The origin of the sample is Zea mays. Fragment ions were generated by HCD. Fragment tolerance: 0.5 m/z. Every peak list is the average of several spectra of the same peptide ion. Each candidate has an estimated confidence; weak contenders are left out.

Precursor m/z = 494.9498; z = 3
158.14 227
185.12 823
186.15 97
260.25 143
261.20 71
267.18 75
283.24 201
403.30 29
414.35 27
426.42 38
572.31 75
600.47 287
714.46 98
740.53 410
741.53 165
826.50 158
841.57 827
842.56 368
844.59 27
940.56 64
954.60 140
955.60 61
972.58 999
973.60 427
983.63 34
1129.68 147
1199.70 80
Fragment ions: 185.12 (b2), 260.25 (y2), 267.18 (b3-NH3), 600.47 (y11++), 740.53 (y6), 741.53 (y6 isotope), 826.50 (b9-H2O), 841.57 (y7), 842.56 (y7 isotope), 844.59 (b9), 954.60 (y8-H2O), 955.60 (y8-H2O isotope), 972.58 (y8), 1199.70 (y11)
Putative IDs:
- AIVAGVMTTEHLLK - confident, 99%
Mods: none; Molecular formula: C66H115N17O19S; Monoisotopic mass: 1481.8276 Da; Cleavages seen: 7 of 13; Residues whose order the peaks leave open: A1-I2, A4-V6, E10-L12, L13-K14